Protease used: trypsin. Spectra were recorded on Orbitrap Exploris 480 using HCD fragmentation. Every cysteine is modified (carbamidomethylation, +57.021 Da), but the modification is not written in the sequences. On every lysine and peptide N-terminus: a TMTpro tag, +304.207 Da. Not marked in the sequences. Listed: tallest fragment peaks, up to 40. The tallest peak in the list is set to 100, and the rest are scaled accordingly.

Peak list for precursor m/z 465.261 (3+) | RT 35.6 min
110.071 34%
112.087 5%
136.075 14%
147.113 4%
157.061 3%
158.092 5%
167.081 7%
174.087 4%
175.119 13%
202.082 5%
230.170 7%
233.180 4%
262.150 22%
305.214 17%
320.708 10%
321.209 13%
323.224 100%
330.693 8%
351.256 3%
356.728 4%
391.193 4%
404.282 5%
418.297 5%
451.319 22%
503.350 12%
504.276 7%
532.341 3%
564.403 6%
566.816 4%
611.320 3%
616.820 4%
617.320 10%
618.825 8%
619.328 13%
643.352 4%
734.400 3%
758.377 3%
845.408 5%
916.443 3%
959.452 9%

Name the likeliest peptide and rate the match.
1. LNSDRLESR, probability 99%

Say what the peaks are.
175.119 is y1, 262.150 is y2, 391.193 is y3, 504.276 is y4, 330.693 is y5++, 418.297 is b1, 532.341 is b2, 734.400 is b4, 566.816 is b7++, 158.092 is y1-NH3, 643.352 is y5-NH3, 758.377 is y6-NH3, 845.408 is y7-NH3, 959.452 is y8-NH3, 112.087 is imm R-NH3, 305.214 is intact tag

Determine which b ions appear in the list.
b1, b2, b4 and b7.

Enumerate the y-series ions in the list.
y1, y2, y3, y4 and y5.

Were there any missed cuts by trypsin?
Missed after R5; count 1.

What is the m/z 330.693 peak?
For m/z 330.693, the assignment is y5++: the last 5 residues (RLESR), charge 2+.